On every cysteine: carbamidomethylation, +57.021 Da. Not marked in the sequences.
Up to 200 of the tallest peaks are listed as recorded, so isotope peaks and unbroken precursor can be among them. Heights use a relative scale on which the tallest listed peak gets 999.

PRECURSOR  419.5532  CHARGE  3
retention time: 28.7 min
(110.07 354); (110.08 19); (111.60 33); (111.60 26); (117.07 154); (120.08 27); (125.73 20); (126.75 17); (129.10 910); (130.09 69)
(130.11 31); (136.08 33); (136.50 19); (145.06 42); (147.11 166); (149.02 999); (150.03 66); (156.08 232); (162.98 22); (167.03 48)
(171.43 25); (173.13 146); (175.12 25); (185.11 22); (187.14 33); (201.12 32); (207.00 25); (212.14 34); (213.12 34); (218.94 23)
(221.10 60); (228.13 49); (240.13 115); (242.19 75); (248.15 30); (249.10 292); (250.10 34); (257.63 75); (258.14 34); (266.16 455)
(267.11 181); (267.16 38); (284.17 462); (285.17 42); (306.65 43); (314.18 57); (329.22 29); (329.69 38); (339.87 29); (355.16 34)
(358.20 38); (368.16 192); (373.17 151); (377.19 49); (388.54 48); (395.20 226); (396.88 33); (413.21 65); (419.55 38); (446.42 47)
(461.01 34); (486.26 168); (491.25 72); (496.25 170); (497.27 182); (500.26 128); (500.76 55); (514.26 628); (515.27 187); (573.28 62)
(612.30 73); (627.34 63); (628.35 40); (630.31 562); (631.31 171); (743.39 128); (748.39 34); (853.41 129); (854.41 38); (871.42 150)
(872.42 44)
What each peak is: 110.07 immonium H, 117.07 a(2), 129.10 y(1)-18, 130.09 y(1)-17, 130.11 y(1)-18+i, 145.06 b(2), 147.11 y(1), 173.13 int(SL-28), 185.11 b(4)-17^2, 201.12 int(SL), 240.13 b(3)-18, 242.19 int(LK), 257.63 y(4)^2, 258.14 b(3), 266.16 y(2)-18, 267.11 int(Q(+0.98)H), 267.16 y(2)-18+i, 284.17 y(2), 285.17 y(2)+i, 306.65 b(6)-18^2, 314.18 y(5)^2, 329.22 int(SLK), 355.16 int(KED-18), 368.16 int(TQ(+0.98)H), 373.17 int(KED), 395.20 y(3)-18, 413.21 y(3), 419.55 parent^3, 486.26 int(LKED), 491.25 y(8)-18^2, 496.25 y(4)-18, 497.27 b(5)-18, 500.26 y(8)^2, 514.26 y(4), 612.30 b(6)-18, 627.34 y(5), 628.35 y(5)+i, 630.31 b(6), 631.31 b(6)+i, 743.39 b(7), 853.41 y(7)-18, 854.41 y(7)-18+i, 871.42 y(7), 872.42 y(7)+i
Ranking:
* GSLKEDLTQ(+0.98)HK (almost certain)
PTMs: deamidation on Q9; Theoretical neutral mass: 1255.6408 Da; Precursor error: -2.4 ppm; Cleavages seen: 8 of 10; Observed mass: 1255.638 Da; Stretches of unproven order: G1-S2, E5-D6

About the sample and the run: organism=Homo sapiens. The protease used was trypsin. Acquired with HCD fragmentation.